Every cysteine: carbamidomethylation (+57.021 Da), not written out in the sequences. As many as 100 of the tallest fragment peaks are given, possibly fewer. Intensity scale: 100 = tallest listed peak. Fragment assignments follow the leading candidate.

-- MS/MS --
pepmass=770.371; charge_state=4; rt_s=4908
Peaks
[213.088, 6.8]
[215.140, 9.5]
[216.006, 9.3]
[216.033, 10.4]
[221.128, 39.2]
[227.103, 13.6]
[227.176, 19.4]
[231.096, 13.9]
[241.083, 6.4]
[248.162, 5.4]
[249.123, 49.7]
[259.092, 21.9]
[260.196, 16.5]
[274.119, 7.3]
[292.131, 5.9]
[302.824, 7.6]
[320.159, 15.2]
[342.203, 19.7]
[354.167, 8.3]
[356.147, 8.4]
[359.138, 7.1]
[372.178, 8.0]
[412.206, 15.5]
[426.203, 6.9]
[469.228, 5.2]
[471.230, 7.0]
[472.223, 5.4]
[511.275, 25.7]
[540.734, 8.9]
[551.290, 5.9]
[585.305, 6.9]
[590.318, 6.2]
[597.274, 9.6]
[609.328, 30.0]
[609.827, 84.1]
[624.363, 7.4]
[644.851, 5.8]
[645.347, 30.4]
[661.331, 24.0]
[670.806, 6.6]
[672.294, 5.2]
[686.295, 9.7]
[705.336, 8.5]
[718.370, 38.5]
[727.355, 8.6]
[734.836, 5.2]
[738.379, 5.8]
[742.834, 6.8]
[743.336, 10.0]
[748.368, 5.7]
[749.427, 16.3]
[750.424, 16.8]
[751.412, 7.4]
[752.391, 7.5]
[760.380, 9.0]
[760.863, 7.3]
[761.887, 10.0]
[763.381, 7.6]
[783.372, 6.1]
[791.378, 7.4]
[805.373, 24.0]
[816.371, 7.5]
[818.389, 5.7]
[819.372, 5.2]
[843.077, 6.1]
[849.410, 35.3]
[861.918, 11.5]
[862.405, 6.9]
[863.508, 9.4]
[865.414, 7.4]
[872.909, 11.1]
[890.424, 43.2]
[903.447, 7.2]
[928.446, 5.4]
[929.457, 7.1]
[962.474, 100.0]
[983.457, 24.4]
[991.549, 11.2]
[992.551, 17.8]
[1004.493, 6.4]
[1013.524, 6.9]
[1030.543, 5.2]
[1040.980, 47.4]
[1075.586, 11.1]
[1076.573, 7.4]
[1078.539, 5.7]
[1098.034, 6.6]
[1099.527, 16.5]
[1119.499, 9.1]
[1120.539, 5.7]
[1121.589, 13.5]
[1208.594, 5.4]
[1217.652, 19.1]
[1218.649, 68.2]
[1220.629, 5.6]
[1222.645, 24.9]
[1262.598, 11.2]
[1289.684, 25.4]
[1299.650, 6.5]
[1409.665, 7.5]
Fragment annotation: 590.318 y6, 718.370 y8, 849.410 y9, 1075.586 y11, 1222.645 y12, 748.368 y21 3+, 259.092 b2, 372.178 b3, 1004.493 y19-NH3 2+, 241.083 b2-H2O, 354.167 b3-H2O, 686.295 b12-H2O 2+, 231.096 a2
Proposed sequence: EELYQGDAFHQADTHIFIIMGASGDLAK selected as M+1 (toss-up, 40%); else EELYQGDAFHQ(deam)ADTHIFIIMGASGDLAK (long shot, 30%); else EELYQ(deam)GDAFHQADTHIFIIMGASGDLAK (long shot, 10%); else something else (long shot, 20%)
Protein match: Glucose-6-phosphate 1-dehydrogenase X (G6pdx, Q00612) | Position in protein: 18-45 | Taxon: Mus musculus

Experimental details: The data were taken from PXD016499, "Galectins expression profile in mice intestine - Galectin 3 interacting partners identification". Sample from Mus musculus. Experimental condition: strain: C57BL/6; material: jejunum enterocytes. Protease for the digest: trypsin. Which fragmentation method? HCD.